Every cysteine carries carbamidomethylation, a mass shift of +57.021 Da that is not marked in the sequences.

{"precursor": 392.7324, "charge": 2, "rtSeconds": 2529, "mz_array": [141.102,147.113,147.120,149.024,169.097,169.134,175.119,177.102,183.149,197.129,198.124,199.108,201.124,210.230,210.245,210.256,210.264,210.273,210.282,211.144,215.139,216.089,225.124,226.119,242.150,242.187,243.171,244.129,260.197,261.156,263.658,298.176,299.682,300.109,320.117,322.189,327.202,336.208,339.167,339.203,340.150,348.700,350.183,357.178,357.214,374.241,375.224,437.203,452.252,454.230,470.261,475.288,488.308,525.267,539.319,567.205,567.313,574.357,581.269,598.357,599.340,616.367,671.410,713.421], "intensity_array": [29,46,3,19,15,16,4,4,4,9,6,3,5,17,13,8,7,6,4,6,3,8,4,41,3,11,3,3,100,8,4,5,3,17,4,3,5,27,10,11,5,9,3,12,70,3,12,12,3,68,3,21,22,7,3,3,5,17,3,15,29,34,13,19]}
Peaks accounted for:
147.113 y1 +K
260.197 y2 +L
375.224 y3 +D
488.308 y4 +L
616.367 y5 +Q
713.421 y6 +P
357.214 y6^2
169.097 b2 +AP
525.267 b5 +QLD
242.187 y2-18
243.171 y2-17
598.357 y5-18
599.340 y5-17
299.682 y5-18^2
348.700 y6-17^2
141.102 a2
198.124 internal PQ-28
226.119 internal PQ
242.150 internal QL
339.203 internal PQL
357.178 internal QLD
454.230 internal PQLD
470.261 internal QLDL
567.313 internal PQLDL
Potential peptides:
1) APQLDLK (99%)
Modifications: none | Calculated mass: 783.4491 Da | Precursor error: +1.5 ppm | Matched intensity: 65% | Backbone bonds with an ion: 6 of 6 | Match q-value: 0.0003 | Organism: Mus musculus | Observed mass: 783.450 Da | Order not shown by the fragments: none

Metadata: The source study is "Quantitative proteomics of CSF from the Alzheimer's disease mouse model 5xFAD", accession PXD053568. The sample was taken from Mus musculus. Conditions of this sample: material: cerebrospinal fluid. Enzyme used for proteolysis: trypsin. Which instrument and fragmentation? Q Exactive HF and HCD.